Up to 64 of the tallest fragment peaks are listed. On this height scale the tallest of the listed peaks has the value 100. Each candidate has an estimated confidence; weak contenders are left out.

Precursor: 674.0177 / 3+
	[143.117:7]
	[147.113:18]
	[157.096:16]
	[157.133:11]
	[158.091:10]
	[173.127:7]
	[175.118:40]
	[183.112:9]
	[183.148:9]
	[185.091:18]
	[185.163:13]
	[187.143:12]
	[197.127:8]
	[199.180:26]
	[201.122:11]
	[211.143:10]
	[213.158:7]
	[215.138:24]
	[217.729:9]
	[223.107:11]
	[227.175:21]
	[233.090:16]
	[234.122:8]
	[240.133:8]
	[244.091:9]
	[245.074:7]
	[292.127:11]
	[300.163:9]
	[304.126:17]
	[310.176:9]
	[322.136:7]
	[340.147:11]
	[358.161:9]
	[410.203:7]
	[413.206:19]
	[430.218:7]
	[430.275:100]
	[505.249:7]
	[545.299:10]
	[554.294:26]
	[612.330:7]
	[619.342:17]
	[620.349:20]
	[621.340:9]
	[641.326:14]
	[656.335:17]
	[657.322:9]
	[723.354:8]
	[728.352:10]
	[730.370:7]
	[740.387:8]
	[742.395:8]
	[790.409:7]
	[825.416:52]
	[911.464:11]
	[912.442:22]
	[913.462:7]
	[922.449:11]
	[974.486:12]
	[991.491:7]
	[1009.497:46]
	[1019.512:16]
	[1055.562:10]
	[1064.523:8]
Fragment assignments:
y1+: 147.11
a2+: 199.18
b2+: 227.18
y2+: 310.18
y7++: 413.21
y9++: 505.25
y4+: 554.29
b6+: 612.33
y5+: 641.33
b8-NH3+: 723.35
y6+: 728.35
b8+: 740.39
y7+: 825.42
y8+: 912.44
y9-H2O+: 991.49
y9+: 1009.50
Hits:
1. ILAENAAGLSAPSPSSPFYK (prob. 99%)
PTMs: none | Chemical formula: C92H142N22O29 | Calculated monoisotopic mass: 2019.0313 Da | Precursor mass error: -0.0 ppm | Explained intensity: 32% | Bond coverage: 11 of 19 | From protein: Titin isoform X1 (ttn.2, A0AC58GHF7) | Location: 20428-20447 | Species: Danio rerio | Neutral mass: 2019.031 Da | Order not shown by the fragments: A3-A6, A7-G8, L9-A11, P17-F18

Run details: The sample derives from Danio rerio. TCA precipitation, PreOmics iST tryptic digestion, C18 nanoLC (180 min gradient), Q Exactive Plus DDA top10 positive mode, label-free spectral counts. Experimental condition: material: whole brain homogenate. Proteins were cut into peptides with trypsin.